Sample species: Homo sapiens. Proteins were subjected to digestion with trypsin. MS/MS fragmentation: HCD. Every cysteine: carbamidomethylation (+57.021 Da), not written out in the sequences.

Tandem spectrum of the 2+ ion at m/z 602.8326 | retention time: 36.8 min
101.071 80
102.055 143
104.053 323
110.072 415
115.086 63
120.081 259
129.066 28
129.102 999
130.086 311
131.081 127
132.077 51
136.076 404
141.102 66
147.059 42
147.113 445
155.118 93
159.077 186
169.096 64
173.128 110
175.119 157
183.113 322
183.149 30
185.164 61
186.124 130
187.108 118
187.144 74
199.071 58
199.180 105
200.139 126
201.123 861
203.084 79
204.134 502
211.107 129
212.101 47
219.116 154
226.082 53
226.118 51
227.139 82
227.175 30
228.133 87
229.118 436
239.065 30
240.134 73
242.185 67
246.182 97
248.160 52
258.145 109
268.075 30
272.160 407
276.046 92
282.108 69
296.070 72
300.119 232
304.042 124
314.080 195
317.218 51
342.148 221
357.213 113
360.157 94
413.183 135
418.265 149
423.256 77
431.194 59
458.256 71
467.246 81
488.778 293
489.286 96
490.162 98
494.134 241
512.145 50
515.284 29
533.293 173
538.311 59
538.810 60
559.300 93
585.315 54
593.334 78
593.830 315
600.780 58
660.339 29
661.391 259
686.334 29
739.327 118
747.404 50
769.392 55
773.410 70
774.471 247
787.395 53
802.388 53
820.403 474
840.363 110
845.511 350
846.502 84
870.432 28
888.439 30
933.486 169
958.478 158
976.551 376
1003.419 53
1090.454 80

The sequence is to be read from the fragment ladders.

Precursor record: m/z 602.8326 | charge 2+ | neutral mass 1203.651 Da.

Reading from the C-terminal end, the y series starts at water plus a proton (19.018):
y1 147.113: +128.095 = K
y2 204.134: +57.021 = G
y3 317.218: +113.084 = L/I
y4 418.265: +101.047 = T
y5 533.293: +115.028 = D
y6 661.391: +128.098 = K
y7 774.471: +113.080 = L/I
y8 845.511: +71.040 = A
y9 976.551: +131.040 = M
Delta mass, final y ion to intact peptide (MH+): 228.11 = a gap that may be D + L/I, or E + V, or M + P (this step gives no order)

b-ion series, N-terminus onward, starting at 1.007 (a proton):
b2 229.118: +228.111 = a gap that may be D + L/I, or E + V, or M + P (this step gives no order)
b3 360.157: +131.039 = M
b4 431.194: +71.037 = A
b ion 787.395: +356.201 = a gap, left open
b ion 888.439: +101.044 = T
Step from the last b ion to MH+ less water: 298.21 = a gap, left open

These singly charged ions give only part of the sequence: {228.111}MALKDTLGK. L = Leu or Ile.

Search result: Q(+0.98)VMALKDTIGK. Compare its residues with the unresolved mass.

- Q(+0.98)V: calculated 228.111, observed 228.111
Peptide mass: 1203.653 Da (calculated).

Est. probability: 99%
What each peak is: 129.102 [y1-H2O+], 201.123 [a2+], 204.134 [y2+], 147.113 [y1+], 229.118 [b2+], 272.160 [internal TIG], 976.551 [y9+], 845.511 [y8+], 104.053 [M immonium], 593.830 [p-H2O++], 130.086 [y1-NH3+], 488.778 [y9++], 661.391 [y6+], 774.471 [y7+], 342.148 [b3-H2O+], 533.293 [y5+], 418.265 [y4+], 102.055 [a1+], 413.183 [b4-H2O+], 186.124 [y2-H2O+], 211.107 [b2-H2O+], 187.108 [y2-NH3+], 357.213 [internal LKD], 258.145 [y5-H2O++], 360.157 [b3+], 203.084 [internal MA], 423.256 [y8++], 242.185 [internal LK], 538.810 [y10++ iso1], 538.311 [y10++], 431.194 [b4+], 769.392 [b7-H2O+], 787.395 [b7+], 317.218 [y3+], 888.439 [b8+], 515.284 [y5-H2O+], 870.432 [b8-H2O+]